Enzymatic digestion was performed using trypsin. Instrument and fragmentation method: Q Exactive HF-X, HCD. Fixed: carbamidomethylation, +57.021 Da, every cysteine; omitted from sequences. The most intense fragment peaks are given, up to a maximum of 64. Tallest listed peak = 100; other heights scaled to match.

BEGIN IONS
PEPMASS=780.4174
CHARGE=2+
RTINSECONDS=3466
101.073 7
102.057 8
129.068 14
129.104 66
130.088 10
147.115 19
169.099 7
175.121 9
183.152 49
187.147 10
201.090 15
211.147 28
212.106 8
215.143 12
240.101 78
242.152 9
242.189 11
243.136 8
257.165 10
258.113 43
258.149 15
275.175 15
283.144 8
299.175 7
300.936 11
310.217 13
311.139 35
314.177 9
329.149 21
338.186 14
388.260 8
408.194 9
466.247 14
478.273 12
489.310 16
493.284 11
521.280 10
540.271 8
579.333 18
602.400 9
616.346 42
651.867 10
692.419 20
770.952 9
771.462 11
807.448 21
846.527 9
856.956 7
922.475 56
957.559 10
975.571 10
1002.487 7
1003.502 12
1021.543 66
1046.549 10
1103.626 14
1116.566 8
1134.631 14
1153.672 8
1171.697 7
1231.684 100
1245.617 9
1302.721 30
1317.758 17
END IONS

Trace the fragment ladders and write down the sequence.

With a charge of 2+, the precursor at m/z 780.4174 amounts to 1558.820 Da as a neutral molecule.

Stepping through the y ions from the C-terminus, beginning from water plus a proton (19.018):
y1 175.121: +156.103 = R
y2 338.186: +163.065 = Y
y3 466.247: +128.061 = Q
y4 579.333: +113.086 = L/I
y5 692.419: +113.086 = L/I
y6 807.448: +115.029 = D
y7 922.475: +115.027 = D
y8 1021.543: +99.068 = V
y9 1134.631: +113.088 = L/I
y10 1231.684: +97.053 = P
y11 1302.721: +71.037 = A
Spacing between the final y ion and MH+: 257.11 = possibly A + W, or E + Q

b ladder from the N-terminus, baseline proton = 1.007:
b2 258.113: +257.106 = possibly A + W, or E + Q
b3 329.149: +71.036 = A

These steps get as far as {257.106}APLVDDLLQYR, leaving the gaps open. Mass does not tell L from I, so L stands for either.

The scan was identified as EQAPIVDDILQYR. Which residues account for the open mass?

257.106 = EQ (calculated 257.101)
Calculated mass 1558.799 Da; observed 1558.820 Da.

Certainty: 99%
Interpreted peaks:
101.07	imm. Q
102.06	a1
169.10	AP internal
175.12	y1
183.15	PI-CO internal
211.15	PI internal
240.10	b2-H2O
242.15	LQ internal
258.11	b2
310.22	PIV internal
311.14	b3-H2O
329.15	b3
338.19	y2
408.19	b4-H2O
466.25	y3
521.28	b5-H2O
540.27	PIVDD internal
579.33	y4
616.35	y10++
651.87	y11++
692.42	y5
807.45	y6
922.48	y7
1021.54	y8
1134.63	y9
1231.68	y10
1302.72	y11
Probably co-isolated: KLTIQEMILTLQK, charge 2, m/z 779.98; its peaks: y1 147.12, b2 242.19, y2 275.18, y3 388.26, y4 489.31, y5 602.40, y7 846.53, b8 957.56, y8 975.57, y9 1103.63, b10 1171.70, y11 1317.76